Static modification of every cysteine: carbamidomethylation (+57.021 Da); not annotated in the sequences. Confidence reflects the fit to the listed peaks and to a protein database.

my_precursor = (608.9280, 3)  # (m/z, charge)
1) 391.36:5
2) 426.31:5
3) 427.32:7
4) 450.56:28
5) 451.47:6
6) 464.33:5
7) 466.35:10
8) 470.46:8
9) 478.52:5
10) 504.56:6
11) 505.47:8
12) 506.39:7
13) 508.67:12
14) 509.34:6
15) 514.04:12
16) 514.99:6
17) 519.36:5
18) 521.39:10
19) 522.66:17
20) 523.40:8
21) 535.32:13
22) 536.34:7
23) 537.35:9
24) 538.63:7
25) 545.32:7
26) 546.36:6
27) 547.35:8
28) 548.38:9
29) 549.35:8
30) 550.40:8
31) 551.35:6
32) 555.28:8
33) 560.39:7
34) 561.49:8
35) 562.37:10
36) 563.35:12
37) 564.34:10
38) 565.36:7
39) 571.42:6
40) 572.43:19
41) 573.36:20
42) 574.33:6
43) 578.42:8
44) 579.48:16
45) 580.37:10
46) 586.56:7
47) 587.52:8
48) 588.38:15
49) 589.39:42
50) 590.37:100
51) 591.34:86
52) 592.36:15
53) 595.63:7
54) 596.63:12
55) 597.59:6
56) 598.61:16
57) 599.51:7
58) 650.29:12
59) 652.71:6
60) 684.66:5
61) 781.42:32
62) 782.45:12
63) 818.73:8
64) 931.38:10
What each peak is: {"y4": 521.39, "y5 +E": 650.29, "y6 +M": 781.42, "y8++ +DI": 505.47, "y9++ +N": 562.37, "b8": 931.38, "b8++": 466.35, "b9++ +I": 522.66, "b10++ +M": 588.38, "b10-H2O++": 579.48, "y6 13C": 782.45}
Candidates, best first:
  NKNDDDNDIMETLCK (99%)
Calculated monoisotopic mass: 1823.7666 Da; Precursor error: -2.4 ppm; Backbone bonds with an ion: 6 of 14; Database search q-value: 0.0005; From protein: Secreted frizzled-related protein 2 (SFRP2, Q96HF1); Location: 177-191; Precursor neutral mass: 1823.762 Da

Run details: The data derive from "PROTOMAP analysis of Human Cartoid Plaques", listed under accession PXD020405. This sample is of Homo sapiens origin. The enzyme used for digestion was trypsin. For these spectra the fragmentation method was CID. Fragments were measured at unit resolution, so match them within 0.5 m/z.